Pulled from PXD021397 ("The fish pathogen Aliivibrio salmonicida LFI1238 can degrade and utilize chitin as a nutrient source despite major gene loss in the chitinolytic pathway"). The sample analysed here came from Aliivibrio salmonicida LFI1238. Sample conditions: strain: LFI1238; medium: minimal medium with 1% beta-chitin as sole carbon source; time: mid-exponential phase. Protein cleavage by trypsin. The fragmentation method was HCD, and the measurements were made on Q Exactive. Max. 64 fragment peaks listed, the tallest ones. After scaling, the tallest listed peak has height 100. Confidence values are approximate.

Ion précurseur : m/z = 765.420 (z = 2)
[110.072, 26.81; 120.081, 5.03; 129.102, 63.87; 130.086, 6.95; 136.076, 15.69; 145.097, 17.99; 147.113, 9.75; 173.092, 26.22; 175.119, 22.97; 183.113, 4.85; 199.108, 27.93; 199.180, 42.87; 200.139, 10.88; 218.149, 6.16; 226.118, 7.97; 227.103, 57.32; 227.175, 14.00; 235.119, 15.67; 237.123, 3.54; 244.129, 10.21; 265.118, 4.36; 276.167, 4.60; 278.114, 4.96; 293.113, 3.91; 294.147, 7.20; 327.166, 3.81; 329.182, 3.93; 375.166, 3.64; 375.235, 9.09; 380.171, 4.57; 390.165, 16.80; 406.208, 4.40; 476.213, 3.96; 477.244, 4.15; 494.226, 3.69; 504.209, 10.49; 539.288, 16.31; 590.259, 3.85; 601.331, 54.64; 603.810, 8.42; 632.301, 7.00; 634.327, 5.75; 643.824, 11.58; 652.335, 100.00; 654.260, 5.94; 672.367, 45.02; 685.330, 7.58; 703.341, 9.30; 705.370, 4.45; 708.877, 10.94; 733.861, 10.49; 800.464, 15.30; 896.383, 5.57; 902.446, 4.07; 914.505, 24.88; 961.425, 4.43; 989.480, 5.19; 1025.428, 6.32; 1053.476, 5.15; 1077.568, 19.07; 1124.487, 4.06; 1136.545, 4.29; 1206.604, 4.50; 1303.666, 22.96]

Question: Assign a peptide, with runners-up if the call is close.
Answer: LLPEYNKAPEVTR
Match probability: 99%
Also possible: none

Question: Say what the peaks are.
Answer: Imm-Y = 136.076, y1 = 175.119, internal PE-CO = 199.108, a2 = 199.180, internal KA = 200.139, internal PE = 227.103, b2 = 227.175, internal EY-CO = 265.118, y2 = 276.167, internal YN = 278.114, internal EY = 293.113, y3 = 375.235, internal PEY = 390.165, internal YNK = 406.208, internal YNKA = 477.244, internal PEYN = 504.209, y9^2 = 539.288, y5 = 601.331, y10^2 = 603.810, internal PEYNK = 632.301, y11-NH3^2 = 643.824, y11^2 = 652.335, y6 = 672.367, internal PEYNKA = 703.341, y12^2 = 708.877, y7 = 800.464, y8 = 914.505, y9 = 1077.568, y10 = 1206.604, y11 = 1303.666